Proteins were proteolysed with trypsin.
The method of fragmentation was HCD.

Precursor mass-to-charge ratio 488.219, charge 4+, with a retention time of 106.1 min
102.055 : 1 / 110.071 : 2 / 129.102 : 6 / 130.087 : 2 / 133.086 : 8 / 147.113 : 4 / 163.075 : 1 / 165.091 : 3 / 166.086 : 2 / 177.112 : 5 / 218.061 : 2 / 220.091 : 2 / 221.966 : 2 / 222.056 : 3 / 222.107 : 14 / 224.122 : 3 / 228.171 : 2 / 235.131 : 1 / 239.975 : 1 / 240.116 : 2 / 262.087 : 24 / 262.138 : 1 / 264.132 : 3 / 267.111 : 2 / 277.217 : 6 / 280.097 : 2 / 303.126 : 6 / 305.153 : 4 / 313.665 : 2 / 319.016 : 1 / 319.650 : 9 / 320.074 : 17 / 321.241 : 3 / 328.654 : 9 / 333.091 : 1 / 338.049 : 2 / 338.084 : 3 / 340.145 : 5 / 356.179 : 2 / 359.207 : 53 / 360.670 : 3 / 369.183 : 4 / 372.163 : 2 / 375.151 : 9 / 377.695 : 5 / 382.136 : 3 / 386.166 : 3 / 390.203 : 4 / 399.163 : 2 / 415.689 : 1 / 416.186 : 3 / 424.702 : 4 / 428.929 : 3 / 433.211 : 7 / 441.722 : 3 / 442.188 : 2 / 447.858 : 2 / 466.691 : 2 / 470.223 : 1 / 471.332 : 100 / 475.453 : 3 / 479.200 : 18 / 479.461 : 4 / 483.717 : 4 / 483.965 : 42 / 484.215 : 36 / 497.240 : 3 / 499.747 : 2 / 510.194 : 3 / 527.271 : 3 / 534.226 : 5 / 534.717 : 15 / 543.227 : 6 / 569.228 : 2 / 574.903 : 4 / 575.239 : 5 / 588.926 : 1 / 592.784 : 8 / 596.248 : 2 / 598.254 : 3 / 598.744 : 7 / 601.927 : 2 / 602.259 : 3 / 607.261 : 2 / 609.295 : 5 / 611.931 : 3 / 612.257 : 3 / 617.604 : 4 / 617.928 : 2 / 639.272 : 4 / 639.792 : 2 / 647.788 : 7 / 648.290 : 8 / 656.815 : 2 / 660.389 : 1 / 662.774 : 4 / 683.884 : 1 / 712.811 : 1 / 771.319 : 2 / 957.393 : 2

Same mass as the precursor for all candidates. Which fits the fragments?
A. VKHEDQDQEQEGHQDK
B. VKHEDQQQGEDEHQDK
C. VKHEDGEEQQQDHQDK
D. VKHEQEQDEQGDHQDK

(B)
The matched b and y ions number 13 for A, 22 for B, 11 for C and 8 for D.

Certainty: near certain, 99%
Fragment annotation: 483.965 (precursor-NH3 4+), 484.215 (precursor-NH3 4+ 13C), 479.200 (y8 2+), 534.717 (y9-NH3 2+), 319.650 (y5-H2O 2+), 328.654 (y5 2+), 648.290 (b11 2+ 13C), 433.211 (b7 2+), 598.744 (y10-NH3 2+), 647.788 (b11 2+), 129.102 (y1-H2O), 543.227 (y9 2+), 534.226 (y9-H2O 2+), 575.239 (y14 3+ 13C), 609.295 (b5), 639.272 (y5-NH3), 574.903 (y14 3+), 305.153 (b5 2+), 483.717 (precursor-H2O 4+), 390.203 (y3), 424.702 (b7-NH3 2+), 617.604 (y15 3+), 369.183 (b6 2+), 147.113 (y1), 662.774 (y11-NH3 2+), 510.194 (int. HEDQ), 386.166 (y6 2+), 360.670 (b6-NH3 2+), 264.132 (y4 2+), 598.254 (y10-H2O 2+), 382.136 (int. HED), 497.240 (b8 2+), 602.259 (b15 3+ 13C), 771.319 (y6), 447.858 (y11 3+), 957.393 (y8), 601.927 (b15 3+), 130.087 (y1-NH3), 110.071 (Imm-H), 607.261 (y10 2+), 228.171 (b2), 262.138 (y2), 102.055 (Imm-E)